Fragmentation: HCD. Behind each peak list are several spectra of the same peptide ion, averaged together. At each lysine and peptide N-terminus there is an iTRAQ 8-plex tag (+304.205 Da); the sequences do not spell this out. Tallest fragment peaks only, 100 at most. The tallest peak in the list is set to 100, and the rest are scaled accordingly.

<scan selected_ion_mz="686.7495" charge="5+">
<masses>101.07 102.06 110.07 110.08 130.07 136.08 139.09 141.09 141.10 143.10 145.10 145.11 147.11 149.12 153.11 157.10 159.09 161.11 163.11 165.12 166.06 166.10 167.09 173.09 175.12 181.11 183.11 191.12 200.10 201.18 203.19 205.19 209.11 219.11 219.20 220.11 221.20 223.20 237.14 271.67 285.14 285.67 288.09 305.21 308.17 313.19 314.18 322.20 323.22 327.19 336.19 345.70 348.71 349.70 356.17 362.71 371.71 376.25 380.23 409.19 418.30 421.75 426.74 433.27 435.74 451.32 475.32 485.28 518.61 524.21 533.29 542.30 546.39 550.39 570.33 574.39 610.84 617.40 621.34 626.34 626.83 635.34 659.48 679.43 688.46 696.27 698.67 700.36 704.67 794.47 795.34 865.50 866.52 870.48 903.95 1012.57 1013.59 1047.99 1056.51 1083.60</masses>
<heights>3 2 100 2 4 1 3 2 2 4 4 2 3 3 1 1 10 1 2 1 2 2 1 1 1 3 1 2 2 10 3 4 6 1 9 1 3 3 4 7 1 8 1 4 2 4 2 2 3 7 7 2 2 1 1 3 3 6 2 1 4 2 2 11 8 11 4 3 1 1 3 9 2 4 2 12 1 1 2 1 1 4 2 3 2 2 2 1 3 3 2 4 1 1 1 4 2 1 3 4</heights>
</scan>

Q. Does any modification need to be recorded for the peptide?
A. No modification to report.

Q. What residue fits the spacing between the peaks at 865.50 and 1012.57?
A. It works out to 147.07, which fits phenylalanine (F) (residue mass 147.07).

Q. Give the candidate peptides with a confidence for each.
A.
#1 AGHTAQVNWFHAAENGDVHAFADEVK | firm

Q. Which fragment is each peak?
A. imm H 110.07, y1 451.32, b2 433.27, imm W 159.09, b8 2+ 542.30, b6 2+ 435.74, b3 2+ 285.67, b4 2+ 336.19, b4-H2O 2+ 327.19, b1 376.25, int. HA 209.11, tag ion 305.21, y2 550.39, y5 865.50, y6 1012.57, b8 1083.60, int. TA-CO 145.10, b9 2+ 635.34, int. VH 237.14, imm Q 101.07, b7 2+ 485.28, b5-H2O 2+ 362.71, b5 2+ 371.71, y4 794.47, y3 679.43, b8-H2O 2+ 533.29, int. HA-CO 181.11, b3 570.33, int. VHA 308.17, b6-H2O 2+ 426.74, int. AF-CO 191.12, y6 iso1 1013.59, int. AQ 200.10, imm E 102.06, int. AF 219.11, int. HAAE 409.19, y8 2+ 610.84, int. FHA 356.17, b11 3+ 518.61, int. FH 285.14, int. TA 173.09, b9-NH3 2+ 626.83, b14-H2O 2+ 903.95, b10-NH3 2+ 700.36, b6 870.48

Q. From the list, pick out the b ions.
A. b1, b2, b3, b4, b5, b6, b7, b8, b9 and b11.

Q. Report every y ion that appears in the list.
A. y1, y2, y3, y4, y5, y6 and y8.